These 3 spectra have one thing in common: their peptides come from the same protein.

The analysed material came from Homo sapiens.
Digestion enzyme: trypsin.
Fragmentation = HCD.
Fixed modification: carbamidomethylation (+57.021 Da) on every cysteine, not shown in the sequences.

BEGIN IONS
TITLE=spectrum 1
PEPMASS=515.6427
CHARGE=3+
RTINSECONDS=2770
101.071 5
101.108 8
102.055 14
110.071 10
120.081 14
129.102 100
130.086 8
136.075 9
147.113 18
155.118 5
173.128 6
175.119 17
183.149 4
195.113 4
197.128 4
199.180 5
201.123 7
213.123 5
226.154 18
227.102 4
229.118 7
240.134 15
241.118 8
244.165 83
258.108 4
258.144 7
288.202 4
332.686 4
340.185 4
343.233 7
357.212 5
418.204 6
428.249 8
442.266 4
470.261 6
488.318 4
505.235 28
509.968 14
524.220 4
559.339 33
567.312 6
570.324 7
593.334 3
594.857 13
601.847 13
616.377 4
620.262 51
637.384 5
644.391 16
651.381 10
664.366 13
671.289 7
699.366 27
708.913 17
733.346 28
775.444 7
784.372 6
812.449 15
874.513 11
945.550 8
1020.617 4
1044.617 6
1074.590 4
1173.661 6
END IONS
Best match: KEVAPPVRVPEVPK - 99%
Fragment matches: 101.108 -> a1, 102.055 -> immonium E, 129.102 -> y1-H2O, 130.086 -> y1-NH3, 147.113 -> y1, 226.154 -> y2-H2O, 240.134 -> b2-H2O, 241.118 -> b2-NH3, 244.165 -> y2, 258.144 -> b2, 340.185 -> b3-NH3, 343.233 -> y3, 357.212 -> b3, 428.249 -> b4, 509.968 -> precursor-NH3+++, 559.339 -> y10++, 593.334 -> b11-NH3++, 594.857 -> y11++, 601.847 -> b11++, 644.391 -> y12++, 651.381 -> b12++, 708.913 -> y13++, 1020.617 -> y9

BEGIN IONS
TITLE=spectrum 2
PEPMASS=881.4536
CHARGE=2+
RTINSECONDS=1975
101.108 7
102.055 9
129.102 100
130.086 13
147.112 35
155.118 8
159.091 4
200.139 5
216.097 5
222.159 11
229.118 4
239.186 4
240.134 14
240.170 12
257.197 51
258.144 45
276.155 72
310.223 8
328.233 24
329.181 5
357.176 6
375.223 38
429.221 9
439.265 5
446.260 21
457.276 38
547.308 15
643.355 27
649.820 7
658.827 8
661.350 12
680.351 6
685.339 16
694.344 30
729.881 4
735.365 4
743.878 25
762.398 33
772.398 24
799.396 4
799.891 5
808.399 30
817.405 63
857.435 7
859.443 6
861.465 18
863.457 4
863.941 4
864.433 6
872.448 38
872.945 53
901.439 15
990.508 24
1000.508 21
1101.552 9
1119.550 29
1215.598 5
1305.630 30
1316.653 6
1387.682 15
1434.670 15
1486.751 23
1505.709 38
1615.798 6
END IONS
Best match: KKAEWEEVTNTAVEK - 99%
Fragment matches: 101.108 -> a1, 102.055 -> immonium E, 129.102 -> y1-H2O, 130.086 -> y1-NH3, 147.112 -> y1, 159.091 -> immonium W, 200.139 -> internal KA, 216.097 -> internal TN, 229.118 -> internal EV, 239.186 -> b2-H2O, 240.170 -> b2-NH3, 257.197 -> b2, 258.144 -> y2-H2O, 276.155 -> y2, 310.223 -> b3-H2O, 328.233 -> b3, 329.181 -> internal KAE, 375.223 -> y3, 439.265 -> b4-H2O, 446.260 -> y4, 457.276 -> b4, 547.308 -> y5, 643.355 -> b5, 649.820 -> b11-H2O++, 658.827 -> b11++, 661.350 -> y6, 685.339 -> b12-H2O++, 694.344 -> b12++, 735.365 -> b13-NH3++, 743.878 -> b13++, 762.398 -> y7, 772.398 -> b6, 799.396 -> b14-H2O++, 799.891 -> b14-NH3++, 808.399 -> b14++, 817.405 -> y14++, 861.465 -> y8, 872.448 -> precursor-H2O++, 872.945 -> precursor-NH3++, 901.439 -> b7, 990.508 -> y9, 1000.508 -> b8, 1101.552 -> b9, 1119.550 -> y10, 1215.598 -> b10, 1305.630 -> y11, 1316.653 -> b11, 1387.682 -> b12, 1434.670 -> y12, 1486.751 -> b13, 1505.709 -> y13, 1615.798 -> b14

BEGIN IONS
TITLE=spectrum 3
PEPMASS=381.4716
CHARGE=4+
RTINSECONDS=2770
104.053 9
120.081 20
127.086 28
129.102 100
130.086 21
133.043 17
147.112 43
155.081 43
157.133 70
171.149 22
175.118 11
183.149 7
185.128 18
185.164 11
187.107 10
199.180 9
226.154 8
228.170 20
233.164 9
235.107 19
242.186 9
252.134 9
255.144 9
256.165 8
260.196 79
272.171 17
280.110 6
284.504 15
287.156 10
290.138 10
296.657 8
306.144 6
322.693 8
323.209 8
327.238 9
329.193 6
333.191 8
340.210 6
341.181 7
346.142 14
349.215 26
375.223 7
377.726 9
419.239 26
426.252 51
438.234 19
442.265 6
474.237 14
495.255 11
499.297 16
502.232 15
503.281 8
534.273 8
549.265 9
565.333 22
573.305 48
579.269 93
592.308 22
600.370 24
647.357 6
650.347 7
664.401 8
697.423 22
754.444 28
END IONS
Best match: VKVMDVPGPPKDLK - 99%
Fragment matches: 104.053 -> immonium M, 129.102 -> y1-H2O, 130.086 -> y1-NH3, 147.112 -> y1, 228.170 -> b2, 242.186 -> y2-H2O, 252.134 -> internal PGP, 260.196 -> y2, 284.504 -> y8+++, 287.156 -> b5++, 323.209 -> internal PPK, 327.238 -> b3, 340.210 -> y6-H2O++, 341.181 -> internal PKD, 346.142 -> internal VMD, 349.215 -> y6++, 375.223 -> y3, 377.726 -> y7++, 426.252 -> y8++, 438.234 -> internal PPKD, 474.237 -> internal KVMD, 573.305 -> b5, 592.308 -> internal PGPPKD, 600.370 -> y5, 697.423 -> y6, 754.444 -> y7

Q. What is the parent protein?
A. Titin (TTN, Q8WZ42).